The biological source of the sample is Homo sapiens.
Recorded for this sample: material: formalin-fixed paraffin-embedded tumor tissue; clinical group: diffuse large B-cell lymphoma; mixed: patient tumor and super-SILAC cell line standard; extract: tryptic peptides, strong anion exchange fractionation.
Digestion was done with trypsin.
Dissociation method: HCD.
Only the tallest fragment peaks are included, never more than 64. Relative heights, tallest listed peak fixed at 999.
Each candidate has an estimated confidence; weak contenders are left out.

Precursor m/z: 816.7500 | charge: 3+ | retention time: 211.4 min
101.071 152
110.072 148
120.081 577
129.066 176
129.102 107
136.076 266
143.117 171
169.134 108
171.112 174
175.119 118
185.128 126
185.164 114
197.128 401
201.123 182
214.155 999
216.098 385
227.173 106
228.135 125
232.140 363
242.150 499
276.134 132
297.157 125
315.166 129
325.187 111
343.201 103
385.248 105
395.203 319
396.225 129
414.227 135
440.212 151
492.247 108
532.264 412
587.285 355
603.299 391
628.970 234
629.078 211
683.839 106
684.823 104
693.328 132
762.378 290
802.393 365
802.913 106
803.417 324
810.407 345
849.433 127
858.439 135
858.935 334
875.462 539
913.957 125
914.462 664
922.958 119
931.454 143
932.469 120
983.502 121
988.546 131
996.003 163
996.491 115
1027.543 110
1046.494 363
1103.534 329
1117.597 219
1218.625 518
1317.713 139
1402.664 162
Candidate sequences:
1. QITNFQLSIENLDQSLAHYGR isolated at M+1 | 80%
2. QITNFQLSIEN[+0.9840]LDQSLAHYGR | 5%
Taxon: Homo sapiens
Peak labels (best match): a1 at 101.07, immonium H at 110.07, immonium F at 120.08, immonium Y at 136.08, y1 at 175.12, int. LA at 185.13, int. LS at 201.12, a2 at 214.16, int. TN at 216.10, int. NL at 228.14, y2 at 232.14, b2 at 242.15, int. FQ at 276.13, b3-H2O at 325.19, b3 at 343.20, y3 at 395.20, b4-NH3 at 440.21, y4 at 532.26, b5-NH3 at 587.29, y5 at 603.30, y12-NH3++ at 693.33, y7 at 803.42, prec-H2O+++ at 810.41, y15-H2O++ at 849.43, y15++ at 858.44, y15++ iso1 at 858.94, y16-NH3++ at 913.96, b8-H2O at 914.46, b8 at 932.47, y17++ at 996.00, b9-H2O at 1027.54, y9 at 1046.49, y19++ at 1103.53, y12 at 1402.66